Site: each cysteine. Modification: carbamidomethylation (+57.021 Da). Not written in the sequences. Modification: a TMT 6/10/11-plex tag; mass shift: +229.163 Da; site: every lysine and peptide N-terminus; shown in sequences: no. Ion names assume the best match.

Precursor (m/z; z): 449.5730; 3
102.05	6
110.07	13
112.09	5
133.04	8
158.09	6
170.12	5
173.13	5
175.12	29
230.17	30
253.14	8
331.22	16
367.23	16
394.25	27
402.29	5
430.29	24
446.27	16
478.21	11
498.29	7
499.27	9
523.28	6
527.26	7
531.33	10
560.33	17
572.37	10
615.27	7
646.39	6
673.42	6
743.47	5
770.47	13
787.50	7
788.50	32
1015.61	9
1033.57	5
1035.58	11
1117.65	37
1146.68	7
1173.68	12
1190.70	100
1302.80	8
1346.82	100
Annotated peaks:
* 175.12 = y1 +R
* 446.27 = y4 +GTI
* 646.39 = y6 +SI
* 367.23 = b1 +H
* 527.26 = b2 +C
* 158.09 = y1-NH3
* 499.27 = a2
* 110.07 = imm H
* 112.09 = imm R-NH3
* 133.04 = imm C(cam)
* 230.17 = whole tag
Interpretation: HCSSSIGTIR
Probability correct: 0.99
Modifications: only the fixed ones; Formula: C52[13C]4H96N17[15N]O18S; Bond coverage: 5 of 9; From protein: Dedicator of cytokinesis protein 7 (DOCK7, Q96N67); Organism: Homo sapiens

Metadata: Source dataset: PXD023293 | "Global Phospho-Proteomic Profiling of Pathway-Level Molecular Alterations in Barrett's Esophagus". The material is from Homo sapiens. Recorded for this sample: material: esophageal biopsy; multiplexed: Barrett's esophagus, paired adjacent normal and non-Barrett's control biopsies. Proteolytic enzyme: trypsin. Instrument | Q Exactive HF-X. Processing: isotope clusters collapsed and converted to charge 1; other peaks left as measured.